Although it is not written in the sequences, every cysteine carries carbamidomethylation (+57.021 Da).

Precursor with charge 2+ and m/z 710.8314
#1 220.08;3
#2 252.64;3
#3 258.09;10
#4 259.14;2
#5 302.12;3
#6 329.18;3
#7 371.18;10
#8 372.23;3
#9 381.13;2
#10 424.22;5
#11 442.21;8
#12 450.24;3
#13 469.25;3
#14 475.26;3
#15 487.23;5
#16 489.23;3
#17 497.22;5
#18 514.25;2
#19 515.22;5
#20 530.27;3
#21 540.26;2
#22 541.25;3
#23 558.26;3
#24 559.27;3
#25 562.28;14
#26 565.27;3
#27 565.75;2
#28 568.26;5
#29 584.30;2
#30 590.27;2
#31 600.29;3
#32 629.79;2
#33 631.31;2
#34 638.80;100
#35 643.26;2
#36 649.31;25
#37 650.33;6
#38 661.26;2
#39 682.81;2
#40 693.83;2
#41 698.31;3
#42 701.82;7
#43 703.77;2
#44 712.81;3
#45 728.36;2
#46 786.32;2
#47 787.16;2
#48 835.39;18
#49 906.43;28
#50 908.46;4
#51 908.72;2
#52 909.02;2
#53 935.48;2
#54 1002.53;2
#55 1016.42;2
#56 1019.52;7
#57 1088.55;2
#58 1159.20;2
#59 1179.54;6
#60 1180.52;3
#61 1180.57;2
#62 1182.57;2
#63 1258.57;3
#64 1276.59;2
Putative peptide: GSPCLAWSSEQAK (confident, 99%)
Mass error: +2.1 ppm | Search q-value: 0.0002 | Neutral mass: 1419.648 Da | Residues the ladder does not order: G1-S2, E10-K13
Fragment annotation: 475.26 y4, 562.28 y5, 649.31 y6, 835.39 y7, 906.43 y8, 1019.52 y9, 1179.54 y10, 590.27 y10^2, 1276.59 y11, 638.80 y11^2, 515.22 b5, 329.18 y3-17, 631.31 y6-18, 1258.57 y11-18, 629.79 y11-18^2, 497.22 b5-18, 568.26 b6-18, 701.82 prec-18^2, 258.09 internal-PC, 371.18 internal-PCL, 442.21 internal-PCLA

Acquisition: Sample organism: Ovis aries. Peptides were generated by digestion with trypsin. Data were collected on timsTOF Pro.